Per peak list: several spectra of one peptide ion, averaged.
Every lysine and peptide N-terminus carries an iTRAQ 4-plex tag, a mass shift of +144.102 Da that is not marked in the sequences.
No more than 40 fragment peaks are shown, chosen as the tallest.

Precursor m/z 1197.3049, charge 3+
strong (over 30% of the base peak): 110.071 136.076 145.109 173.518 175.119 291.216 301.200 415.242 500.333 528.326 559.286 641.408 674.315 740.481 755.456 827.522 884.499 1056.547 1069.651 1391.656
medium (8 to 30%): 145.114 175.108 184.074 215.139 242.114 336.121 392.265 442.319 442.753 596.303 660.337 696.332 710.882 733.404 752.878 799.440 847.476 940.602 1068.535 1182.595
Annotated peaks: 291.22 (y1 +K), 392.27 (y2 +T), 827.52 (y4 +YK), 940.60 (y5 +I), 1069.65 (y6 +E), 799.44 (y11^2), 301.20 (b2 +GV), 415.24 (b3 +N), 528.33 (b4 +I), 641.41 (b5 +I), 755.46 (b6 +N), 884.50 (b7 +E), 1056.55 (b9 +GD), 1391.66 (b12 +YGD), 733.40 (y10-NH3^2), 847.48 (y12-NH3^2), 500.33 (a4), 336.12 (internal GDY), 136.08 (Y immonium), 145.11 (intact tag)
Top hit: GVNIINEGDYGDLLYVIDQGEVEIYKTK (prob. 0.99)
Elemental formula: C154[13C]9H257N36[15N]3O51; Explained intensity: 63%; Backbone bonds with an ion: 14 of 27

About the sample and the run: Organism(s): Plasmodium falciparum. Fragment ions were generated by HCD.